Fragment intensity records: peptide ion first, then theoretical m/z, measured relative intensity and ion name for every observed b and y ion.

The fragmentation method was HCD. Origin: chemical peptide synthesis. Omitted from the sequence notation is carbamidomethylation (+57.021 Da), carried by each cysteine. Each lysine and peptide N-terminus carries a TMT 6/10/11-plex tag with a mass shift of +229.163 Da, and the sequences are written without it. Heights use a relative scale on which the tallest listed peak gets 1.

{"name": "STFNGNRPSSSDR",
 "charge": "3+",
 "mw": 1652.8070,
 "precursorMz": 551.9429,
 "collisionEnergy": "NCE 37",
 "mass": [175.119,317.202,324.651,418.250,464.210,503.767,545.255,551.242,565.318,595.809,618.789,639.325,648.295,669.313,679.361,682.841,736.383,740.355,850.426],
 "intensity": [0.52,0.06,0.06,0.15,0.06,0.24,0.03,0.15,0.18,0.03,0.06,0.06,0.73,0.09,0.12,0.09,0.12,1.00,0.09],
 "ion": ["y(1)","b(1)","y(6) 2+","b(2)","y(4)","b(7) 2+","y(10) 2+","y(5)","b(3)","b(9) 2+","y(11) 2+","b(10) 2+","y(6)","y(12) 2+","b(4)","b(11) 2+","b(5)","b(12) 2+","b(6)"]}

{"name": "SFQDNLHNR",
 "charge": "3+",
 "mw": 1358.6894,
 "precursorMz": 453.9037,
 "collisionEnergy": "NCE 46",
 "mass": [175.119,213.614,289.162,317.202,426.221,464.271,539.305,592.329,653.348,707.356,768.375,821.399],
 "intensity": [0.53,0.23,0.51,1.00,0.48,0.57,0.10,0.18,0.06,0.35,0.03,0.05],
 "ion": ["y(1)","y(3) 2+","y(2)","b(1)","y(3)","b(2)","y(4)","b(3)","y(5)","b(4)","y(6)","b(5)"]}

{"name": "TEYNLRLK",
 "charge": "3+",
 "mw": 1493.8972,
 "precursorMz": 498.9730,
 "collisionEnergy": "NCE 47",
 "mass": [331.218,376.276,460.260,489.360,503.780,518.329,582.851,623.324,737.367,850.451],
 "intensity": [0.28,0.83,1.00,0.64,0.03,0.09,0.04,0.40,0.42,0.12],
 "ion": ["b(1)","y(1)","b(2)","y(2)","b(6) 2+","y(6) 2+","y(7) 2+","b(3)","b(4)","b(5)"]}

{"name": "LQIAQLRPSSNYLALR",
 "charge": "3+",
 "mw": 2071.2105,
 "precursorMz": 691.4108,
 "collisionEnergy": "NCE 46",
 "mass": [175.119,288.203,343.254,359.240,471.313,472.324,526.843,584.397,635.388,655.434,719.422,749.430,783.493,800.954,801.460,836.462,857.496,865.489,896.577,923.495,1020.547,1417.791,1601.912],
 "intensity": [0.95,0.08,0.67,0.08,1.00,0.24,0.09,0.52,0.08,0.39,0.45,0.07,0.25,0.08,0.06,0.08,0.04,0.02,0.06,0.13,0.53,0.02,0.02],
 "ion": ["y(1)","y(2)","b(1)","y(3)","b(2)","y(4)","b(7) 2+","b(3)","y(5)","b(4)","b(11) 2+","y(6)","b(5)","b(12) 2+","y(14) 2+","y(7)","b(13) 2+","y(15) 2+","b(6)","y(8)","y(9)","y(12)","y(14)"]}

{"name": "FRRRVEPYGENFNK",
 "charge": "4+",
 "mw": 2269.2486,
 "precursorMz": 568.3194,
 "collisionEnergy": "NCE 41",
 "mass": [315.542,319.197,358.556,376.276,377.239,390.907,445.261,464.268,472.809,490.319,507.283,537.330,545.297,579.979,594.320,637.387,667.388,695.899,751.430,760.420,817.442],
 "intensity": [0.02,0.02,0.08,0.81,0.02,0.06,0.03,0.10,0.03,1.00,0.26,0.16,0.26,0.06,0.03,0.27,0.03,0.12,0.07,0.25,0.29],
 "ion": ["b(5) 3+","y(3) 2+","b(6) 3+","y(1)","b(1)","b(7) 3+","b(8) 3+","b(9) 3+","b(5) 2+","y(2)","b(10) 3+","b(6) 2+","b(11) 3+","y(12) 3+","b(12) 3+","y(3)","b(8) 2+","b(9) 2+","y(4)","b(10) 2+","b(11) 2+"]}